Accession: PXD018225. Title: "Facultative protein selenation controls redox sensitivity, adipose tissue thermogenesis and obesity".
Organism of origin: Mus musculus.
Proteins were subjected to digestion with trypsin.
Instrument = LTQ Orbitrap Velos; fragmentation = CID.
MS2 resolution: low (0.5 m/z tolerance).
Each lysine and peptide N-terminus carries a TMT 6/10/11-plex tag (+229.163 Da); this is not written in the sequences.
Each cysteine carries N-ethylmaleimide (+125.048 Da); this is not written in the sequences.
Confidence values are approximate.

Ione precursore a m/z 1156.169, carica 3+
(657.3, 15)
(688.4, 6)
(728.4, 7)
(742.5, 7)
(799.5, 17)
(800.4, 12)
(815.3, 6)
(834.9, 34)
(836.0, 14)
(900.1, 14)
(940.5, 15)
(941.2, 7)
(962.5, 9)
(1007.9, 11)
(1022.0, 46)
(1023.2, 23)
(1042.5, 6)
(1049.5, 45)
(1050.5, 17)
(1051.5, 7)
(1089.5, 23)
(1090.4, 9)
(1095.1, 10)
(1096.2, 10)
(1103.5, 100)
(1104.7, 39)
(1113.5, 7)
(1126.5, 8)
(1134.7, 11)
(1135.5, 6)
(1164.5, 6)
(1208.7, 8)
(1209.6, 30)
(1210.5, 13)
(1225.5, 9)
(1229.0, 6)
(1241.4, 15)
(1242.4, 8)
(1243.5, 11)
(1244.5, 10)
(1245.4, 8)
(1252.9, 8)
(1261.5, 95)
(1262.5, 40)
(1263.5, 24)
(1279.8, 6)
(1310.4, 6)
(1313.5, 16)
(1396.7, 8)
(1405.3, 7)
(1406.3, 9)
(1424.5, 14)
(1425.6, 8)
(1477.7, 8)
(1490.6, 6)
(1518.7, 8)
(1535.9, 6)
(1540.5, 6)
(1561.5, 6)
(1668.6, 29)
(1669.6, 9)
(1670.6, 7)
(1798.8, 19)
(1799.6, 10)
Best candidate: DGPMCMHDNQGGAPNYYPN(deam)SFSAPEQQR [secure, 98%]
PTMs: deamidation on N19
Formula: C144[13C]4H213N40[15N]O50S3
Calculated monoisotopic mass: 3465.4652 Da
Cleavages seen: 17 of 27
Taxon: Mus musculus
Neutral mass: 3465.485 Da
Order not shown by the fragments: G2-H7, N9-Q10, P14-N15, P24-E25, Q26-R28
Assignments:
ion	m/z
b17^2	1103.5
y11	1261.5
b16^2	1022.0
y9	1049.5
y11 13C	1262.5
b13^2	834.9
b19^2	1209.6
b13	1668.6
y15	1798.8
b12^2	799.5
y9 13C	1050.5
b8	1241.4
y5	657.3
b15^2	940.5
y15^2	900.1
y12	1424.5
y11-H2O	1243.5
y15 13C	1799.6
b13 13C	1669.6
y8	962.5
b8 13C	1242.4
y12 13C	1425.6
b23-H2O^2	1396.7
b7	1126.5
b20^2	1252.9
b25^2	1518.7
y20^2	1113.5
y6	728.4
b10^2	742.5
b11	1540.5
y10	1164.5
y27^2	1561.5
y7	815.3